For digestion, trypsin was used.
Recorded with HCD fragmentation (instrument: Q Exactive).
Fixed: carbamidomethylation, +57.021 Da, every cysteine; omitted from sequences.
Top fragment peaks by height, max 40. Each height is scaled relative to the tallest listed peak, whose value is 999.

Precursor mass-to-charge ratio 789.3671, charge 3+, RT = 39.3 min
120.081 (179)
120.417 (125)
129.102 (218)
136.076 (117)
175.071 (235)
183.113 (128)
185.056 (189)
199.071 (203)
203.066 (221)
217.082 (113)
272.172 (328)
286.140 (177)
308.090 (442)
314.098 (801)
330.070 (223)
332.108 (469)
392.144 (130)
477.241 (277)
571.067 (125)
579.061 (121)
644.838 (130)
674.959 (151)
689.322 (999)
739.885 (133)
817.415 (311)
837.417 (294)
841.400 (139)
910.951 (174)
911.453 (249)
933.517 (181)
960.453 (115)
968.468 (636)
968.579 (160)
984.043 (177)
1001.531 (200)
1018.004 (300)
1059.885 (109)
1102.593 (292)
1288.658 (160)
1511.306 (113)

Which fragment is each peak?
y4 at 477.241 | y6 +PD at 689.322 | y7 +K at 817.415 | y9 +AL at 1001.531 | y10 +T at 1102.593 | y11 +W at 1288.658 | y11++ at 644.838 | y14++ +EQQ at 837.417 | y15++ +F at 910.951 | y16++ +D at 968.468 | y17++ +V at 1018.004 | b2 +DS at 203.066 | b3 +E at 332.108 | b2-H2O at 185.056 | b3-H2O at 314.098 | a2 at 175.071 | int SE-H2O at 199.071 | int SE at 217.082 | int DFE at 392.144 | F immonium at 120.081 | y15++ isotope at 911.453

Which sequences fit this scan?
1. DSEVDFEQQWTALKPDTNSR | 0.99

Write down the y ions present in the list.
y4, y6, y7, y9, y10, y11, y14, y15, y16 and y17.

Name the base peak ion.
The signal at m/z 689.322 is annotated y6: the last 6 residues (PDTNSR), charge 1+.

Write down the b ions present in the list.
b2 and b3.